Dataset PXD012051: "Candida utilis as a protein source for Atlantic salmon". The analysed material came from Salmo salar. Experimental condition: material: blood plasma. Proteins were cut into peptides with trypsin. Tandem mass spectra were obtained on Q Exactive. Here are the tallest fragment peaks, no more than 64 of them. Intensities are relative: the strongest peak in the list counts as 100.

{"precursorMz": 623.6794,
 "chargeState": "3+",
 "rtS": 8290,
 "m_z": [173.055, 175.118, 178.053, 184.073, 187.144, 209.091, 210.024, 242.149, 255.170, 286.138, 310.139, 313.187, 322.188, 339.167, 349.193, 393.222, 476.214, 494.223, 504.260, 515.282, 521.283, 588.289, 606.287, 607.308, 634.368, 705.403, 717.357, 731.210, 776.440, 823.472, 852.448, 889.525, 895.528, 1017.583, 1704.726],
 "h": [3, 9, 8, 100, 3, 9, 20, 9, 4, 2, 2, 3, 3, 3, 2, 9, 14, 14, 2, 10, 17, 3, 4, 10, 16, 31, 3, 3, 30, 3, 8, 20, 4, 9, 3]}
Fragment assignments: 175.12 y1, 322.19 y2, 393.22 y3, 521.28 y4, 634.37 y5, 705.40 y6, 776.44 y7, 889.53 y8, 1017.58 y9, 209.09 b2, 310.14 b3, 852.45 b8, 504.26 y4-NH3, 494.22 b5-H2O, 607.31 b6-H2O, 242.15 LQ internal, 313.19 QLA internal
Peptide call: (-17.03)-QPTTTLQVQLAAIQAFR [near certain]
Modifications: cyclisation to pyroglutamate on the N-terminus; Molecular formula: C84H137N23O25; Precursor error: +0.4 ppm; Intensity explained: 51%; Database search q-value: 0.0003; From protein: Apolipoprotein B-100 (LOC106571178, A0A1S3M854); Location: 506-522; Organism: Salmo salar